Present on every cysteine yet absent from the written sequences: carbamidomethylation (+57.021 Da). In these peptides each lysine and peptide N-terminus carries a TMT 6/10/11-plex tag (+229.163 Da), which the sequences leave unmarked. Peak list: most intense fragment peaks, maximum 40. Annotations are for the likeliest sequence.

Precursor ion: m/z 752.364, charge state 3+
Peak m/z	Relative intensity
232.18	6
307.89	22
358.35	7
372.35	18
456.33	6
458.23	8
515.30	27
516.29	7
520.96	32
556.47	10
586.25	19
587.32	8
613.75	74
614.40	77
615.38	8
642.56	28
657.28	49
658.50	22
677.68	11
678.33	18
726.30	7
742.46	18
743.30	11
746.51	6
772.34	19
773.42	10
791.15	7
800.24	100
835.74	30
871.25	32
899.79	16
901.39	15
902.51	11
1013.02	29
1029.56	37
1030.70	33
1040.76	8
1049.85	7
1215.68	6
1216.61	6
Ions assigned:
232.18,y(2) +GR
458.23,y(4) +PE
586.25,y(6) +AG
657.28,y(7) +A
772.34,y(8) +D
901.39,y(9) +E
1029.56,y(11) +GA
1215.68,y(13) +AD
614.40,b(3) +LRD
307.89,b(3)^2
372.35,b(4)^2 +E
456.33,b(6)^2 +PA
520.96,b(7)^2 +E
556.47,b(8)^2 +A
613.75,b(9)^2 +D
642.56,b(10)^2 +G
678.33,b(11)^2 +A
742.46,b(12)^2 +E
800.24,b(13)^2 +D
835.74,b(14)^2 +A
871.25,b(15)^2 +A
899.79,b(16)^2 +G
726.30,b(4)-NH3
515.30,y(5) or y(11)^2
746.51,p-H2O^3
587.32,y(6) isotope
615.38,b(3) isotope
773.42,y(8) isotope
902.51,y(9) isotope
1216.61,y(13) isotope
Plausible peptides:
1. LRDEPAEADGAEDAAGPEGR 99%
Formula: C89[13C]4H148N27[15N]O37
Explained intensity: 84%
Protein: Nuclear pore complex protein (PAPYR_4894, A0ABQ8UQW8)
Position in protein: 258-277
Precursor neutral mass: 2254.070 Da
Residues whose order the peaks leave open: L1-D3, P5-A6, P17-E18, G19-R20

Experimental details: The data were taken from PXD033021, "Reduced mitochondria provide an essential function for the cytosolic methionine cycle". The material is from Paratrimastix pyriformis. Recorded for this sample: material: cells; tmt channels: differential centrifugation subcellular fractions (LOPIT). Enzyme: trypsin. Precursors were fragmented using CID; instrument: Orbitrap Fusion. The fragment scans are low resolution (about ±0.5 m/z).